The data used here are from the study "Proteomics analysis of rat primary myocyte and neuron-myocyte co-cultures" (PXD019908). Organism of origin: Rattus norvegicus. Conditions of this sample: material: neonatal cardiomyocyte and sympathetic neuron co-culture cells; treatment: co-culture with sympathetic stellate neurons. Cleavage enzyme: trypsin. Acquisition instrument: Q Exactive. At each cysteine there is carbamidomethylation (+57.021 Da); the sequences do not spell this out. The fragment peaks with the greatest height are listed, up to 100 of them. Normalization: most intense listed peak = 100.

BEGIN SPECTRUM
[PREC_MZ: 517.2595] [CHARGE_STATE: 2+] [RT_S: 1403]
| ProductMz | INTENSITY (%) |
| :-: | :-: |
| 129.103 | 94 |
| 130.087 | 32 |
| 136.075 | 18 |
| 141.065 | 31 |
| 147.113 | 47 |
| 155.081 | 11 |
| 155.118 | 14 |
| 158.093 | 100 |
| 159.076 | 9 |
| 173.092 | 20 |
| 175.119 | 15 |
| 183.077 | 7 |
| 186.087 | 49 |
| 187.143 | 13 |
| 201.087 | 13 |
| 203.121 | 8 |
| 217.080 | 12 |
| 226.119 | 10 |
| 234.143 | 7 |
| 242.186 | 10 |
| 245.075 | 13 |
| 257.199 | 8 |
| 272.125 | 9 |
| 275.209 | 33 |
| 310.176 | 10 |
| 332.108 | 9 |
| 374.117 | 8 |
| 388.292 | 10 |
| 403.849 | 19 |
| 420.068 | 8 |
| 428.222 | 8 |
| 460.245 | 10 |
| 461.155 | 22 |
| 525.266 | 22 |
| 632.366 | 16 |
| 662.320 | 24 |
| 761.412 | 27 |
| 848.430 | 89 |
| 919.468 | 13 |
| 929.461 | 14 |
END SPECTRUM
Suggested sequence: NASEDEIKK (confidence 99%)
PTMs: none | Precursor error: -4.2 ppm | Intensity explained: 70% | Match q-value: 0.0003 | Order taken from the database: D5-E6
What each peak is: 129.103 is y1-H2O, 130.087 is y1-NH3, 141.065 is int AS-H2O, 147.113 is y1, 158.093 is a2, 159.076 is int AS, 186.087 is b2, 217.080 is int SE, 242.186 is int IK, 257.199 is y2-H2O, 275.209 is y2, 332.108 is int SED, 388.292 is y3, 460.245 is y8^2, 461.155 is int SEDE, 632.366 is y5, 761.412 is y6, 848.430 is y7, 919.468 is y8